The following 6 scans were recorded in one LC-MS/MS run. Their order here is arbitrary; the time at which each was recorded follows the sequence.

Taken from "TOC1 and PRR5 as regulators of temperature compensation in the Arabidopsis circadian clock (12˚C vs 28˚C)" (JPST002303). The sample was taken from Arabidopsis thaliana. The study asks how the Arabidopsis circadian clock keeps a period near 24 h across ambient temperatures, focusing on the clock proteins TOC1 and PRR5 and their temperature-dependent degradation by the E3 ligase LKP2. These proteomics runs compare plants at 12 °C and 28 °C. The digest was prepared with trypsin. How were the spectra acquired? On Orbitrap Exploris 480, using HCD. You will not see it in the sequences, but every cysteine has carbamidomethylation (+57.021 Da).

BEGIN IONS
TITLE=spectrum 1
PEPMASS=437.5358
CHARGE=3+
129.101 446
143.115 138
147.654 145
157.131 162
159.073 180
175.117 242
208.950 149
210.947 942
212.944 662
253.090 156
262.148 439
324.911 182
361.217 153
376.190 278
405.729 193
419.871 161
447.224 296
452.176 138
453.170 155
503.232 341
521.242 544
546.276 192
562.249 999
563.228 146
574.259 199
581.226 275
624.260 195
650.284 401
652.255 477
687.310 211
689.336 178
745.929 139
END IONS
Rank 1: RTMNASECVSR
Chance of being right: 99%
Could also be: -
Fragment matches:
521.242  y4+
262.148  y2+
650.284  y5+
503.232  b4+
175.117  y1+
361.217  y3+
Retention time: 7.1 min

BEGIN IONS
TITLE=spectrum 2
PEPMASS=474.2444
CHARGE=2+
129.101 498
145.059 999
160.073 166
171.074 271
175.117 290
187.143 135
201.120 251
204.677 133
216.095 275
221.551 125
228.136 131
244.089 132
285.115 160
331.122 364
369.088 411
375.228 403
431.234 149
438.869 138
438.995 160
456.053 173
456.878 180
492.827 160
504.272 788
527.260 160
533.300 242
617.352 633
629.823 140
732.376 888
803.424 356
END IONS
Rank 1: SGADIETVR
Chance of being right: 99%
Could also be: -
Fragment matches:
145.059  b2+
732.376  y6+
504.272  y4+
617.352  y5+
375.228  y3+
331.122  b4+
803.424  y7+
175.117  y1+
216.095  b3+
201.120  int TV
244.089  int GAD
Retention time: 19.3 min

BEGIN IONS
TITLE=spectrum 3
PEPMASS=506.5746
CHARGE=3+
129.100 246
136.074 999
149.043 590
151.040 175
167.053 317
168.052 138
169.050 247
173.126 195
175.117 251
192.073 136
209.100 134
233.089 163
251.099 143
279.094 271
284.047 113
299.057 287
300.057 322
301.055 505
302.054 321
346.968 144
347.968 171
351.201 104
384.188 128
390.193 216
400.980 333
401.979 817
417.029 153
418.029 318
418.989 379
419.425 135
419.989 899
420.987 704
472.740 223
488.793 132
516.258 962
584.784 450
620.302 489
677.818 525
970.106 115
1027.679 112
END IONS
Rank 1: YDAHSGGEREIQR
Chance of being right: 99%
Could also be: -
Fragment matches:
136.074  Y immonium
516.258  y9++
677.818  y12++
620.302  y11++
584.784  y10++
279.094  b2+
175.117  y1+
472.740  y8++
390.193  y10+++
251.099  a2+
351.201  y5++
Retention time: 7.3 min

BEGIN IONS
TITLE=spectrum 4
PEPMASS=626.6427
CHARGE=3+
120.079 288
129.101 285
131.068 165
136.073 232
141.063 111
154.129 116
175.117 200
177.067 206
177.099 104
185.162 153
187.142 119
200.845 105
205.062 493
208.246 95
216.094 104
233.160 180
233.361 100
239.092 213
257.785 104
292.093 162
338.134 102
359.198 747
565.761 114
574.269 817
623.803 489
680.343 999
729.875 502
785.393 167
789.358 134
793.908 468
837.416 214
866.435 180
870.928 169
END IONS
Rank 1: M(ox)GSQVLVPFRGSEDSPR
Chance of being right: 99%
Could also be: -
Fragment matches:
680.343  y12++
574.269  y10++
359.198  y3+
729.875  y13++
205.062  b2+
623.803  y11++
793.908  y14++
120.079  F immonium
837.416  y15++
177.067  a2+
175.117  y1+
785.393  y14-NH3++
292.093  b3+
565.761  y10-NH3++
141.063  b2-CH4SO+
216.094  int SQ
Retention time: 43.2 min

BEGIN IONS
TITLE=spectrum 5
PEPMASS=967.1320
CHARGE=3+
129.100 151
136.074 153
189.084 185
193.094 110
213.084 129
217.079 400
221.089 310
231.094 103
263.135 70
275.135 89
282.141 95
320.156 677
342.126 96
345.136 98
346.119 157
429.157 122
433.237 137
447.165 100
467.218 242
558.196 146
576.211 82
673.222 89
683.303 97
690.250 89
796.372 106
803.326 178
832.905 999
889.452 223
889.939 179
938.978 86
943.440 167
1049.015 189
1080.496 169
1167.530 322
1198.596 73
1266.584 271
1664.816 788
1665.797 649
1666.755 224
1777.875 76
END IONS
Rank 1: SEETENIGYVIPTTVVSHFLTDYER
Chance of being right: 90%
Could also be: -
Fragment matches:
832.905  y14++
1664.816  y14+
320.156  int GYV
217.079  b2+
1167.530  y9+
221.089  int GY
1266.584  y10+
467.218  y3+
889.452  y15++
1049.015  y18++
189.084  a2+
803.326  b7+
1080.496  y8+
943.440  y7+
346.119  b3+
136.074  Y immonium
558.196  b5-H2O+
433.237  int IGYV
213.084  int ET-H2O
429.157  b4-H2O+
193.094  int GY-CO
796.372  y6+
231.094  int ET
447.165  b4+
345.136  int TEN
690.250  b6+
673.222  b6-NH3+
938.978  y16++
576.211  b5+
1777.875  y15+
263.135  int YV
Retention time: 93.3 min

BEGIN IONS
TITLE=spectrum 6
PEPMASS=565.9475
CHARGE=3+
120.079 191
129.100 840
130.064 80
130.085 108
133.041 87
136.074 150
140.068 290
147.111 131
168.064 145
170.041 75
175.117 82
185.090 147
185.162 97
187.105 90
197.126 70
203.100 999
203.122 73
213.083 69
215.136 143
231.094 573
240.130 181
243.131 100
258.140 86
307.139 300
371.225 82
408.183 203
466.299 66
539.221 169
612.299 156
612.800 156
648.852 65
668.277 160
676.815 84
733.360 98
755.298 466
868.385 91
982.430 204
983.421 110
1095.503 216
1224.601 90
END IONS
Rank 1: TEIEKLNLSEMTCK
Chance of being right: 99%
Could also be: -
Fragment matches:
203.100  a2+
129.100  y1-H2O+
231.094  b2+
755.298  y6+
307.139  y2+
1095.503  y9+
982.430  y8+
408.183  y3+
240.130  int EK-H2O
539.221  y4+
668.277  y5+
612.800  y10++ isotope
612.299  y10++
215.136  int EI-CO
147.111  y1+
130.085  y1-NH3+
243.131  int EI
733.360  y12++
868.385  y7+
133.041  C(cam) immonium
258.140  int EK
676.815  y11++
371.225  int IEK
213.083  b2-H2O+
Retention time: 50.7 min